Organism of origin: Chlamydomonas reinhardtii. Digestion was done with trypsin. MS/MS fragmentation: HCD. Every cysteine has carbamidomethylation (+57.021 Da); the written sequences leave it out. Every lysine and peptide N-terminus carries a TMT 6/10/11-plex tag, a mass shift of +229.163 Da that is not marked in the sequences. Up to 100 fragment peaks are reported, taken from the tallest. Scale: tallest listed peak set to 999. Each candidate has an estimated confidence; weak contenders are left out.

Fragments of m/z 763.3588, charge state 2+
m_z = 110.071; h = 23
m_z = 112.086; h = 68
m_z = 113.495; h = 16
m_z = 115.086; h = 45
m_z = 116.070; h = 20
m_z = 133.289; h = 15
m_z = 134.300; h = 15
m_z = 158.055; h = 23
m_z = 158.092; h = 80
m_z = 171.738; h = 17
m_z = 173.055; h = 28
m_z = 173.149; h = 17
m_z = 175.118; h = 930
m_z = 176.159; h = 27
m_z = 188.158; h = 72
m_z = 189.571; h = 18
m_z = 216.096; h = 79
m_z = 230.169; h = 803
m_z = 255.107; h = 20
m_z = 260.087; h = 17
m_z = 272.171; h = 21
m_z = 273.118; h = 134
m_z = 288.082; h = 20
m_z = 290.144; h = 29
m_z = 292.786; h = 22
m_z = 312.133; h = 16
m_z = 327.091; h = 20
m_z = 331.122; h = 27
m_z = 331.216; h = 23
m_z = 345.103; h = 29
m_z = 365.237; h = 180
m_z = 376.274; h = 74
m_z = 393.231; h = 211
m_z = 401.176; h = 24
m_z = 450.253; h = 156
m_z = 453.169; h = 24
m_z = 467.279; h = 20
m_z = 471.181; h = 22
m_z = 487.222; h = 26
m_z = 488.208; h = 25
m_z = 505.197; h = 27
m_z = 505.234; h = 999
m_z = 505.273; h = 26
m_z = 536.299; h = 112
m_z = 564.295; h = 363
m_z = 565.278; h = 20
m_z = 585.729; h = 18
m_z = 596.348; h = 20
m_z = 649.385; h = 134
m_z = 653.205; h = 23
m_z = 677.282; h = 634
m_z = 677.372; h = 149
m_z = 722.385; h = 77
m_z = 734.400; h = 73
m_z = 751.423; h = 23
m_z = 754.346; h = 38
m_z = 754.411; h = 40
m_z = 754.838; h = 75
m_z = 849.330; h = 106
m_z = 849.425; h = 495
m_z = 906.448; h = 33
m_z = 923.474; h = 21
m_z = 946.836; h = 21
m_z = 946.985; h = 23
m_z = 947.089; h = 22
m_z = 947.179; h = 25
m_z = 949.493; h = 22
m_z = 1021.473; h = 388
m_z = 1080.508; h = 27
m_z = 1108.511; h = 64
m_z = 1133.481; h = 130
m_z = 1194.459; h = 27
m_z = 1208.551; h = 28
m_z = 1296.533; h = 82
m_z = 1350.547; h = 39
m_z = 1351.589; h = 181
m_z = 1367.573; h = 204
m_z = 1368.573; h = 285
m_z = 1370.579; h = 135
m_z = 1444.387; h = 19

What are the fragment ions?
ion	m/z
y4	505.234
y1	175.118
intact tag	230.169
y6	677.282
b6	849.425
b8	1021.473
b3	564.295
b1	393.231
b11	1351.589
a1	365.237
b2	450.253
b4	677.372
a4	649.385
y2-NH3	273.118
y11	1133.481
a3	536.299
y8	849.330
y1-NH3	158.092
SQ internal	216.096
precursor-NH3^2	754.838
b5	734.400
imm R-NH3	112.086
b9	1108.511
precursor-H2O^2	754.346
b7	906.448
y2	290.144
GDGD internal	345.103
GD internal	173.055
a9	1080.508
DSQ internal	331.122
y4-H2O	487.222
y4-NH3	488.208
y3-NH3	401.176
DGD internal	288.082
GDS internal	260.087

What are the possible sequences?
YGNLGDGDSQDR (confidence 99%)

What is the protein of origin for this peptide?
UV-B photoreceptor (CHLRE_05g230600v5, A0A141CN32), residues 197 to 208.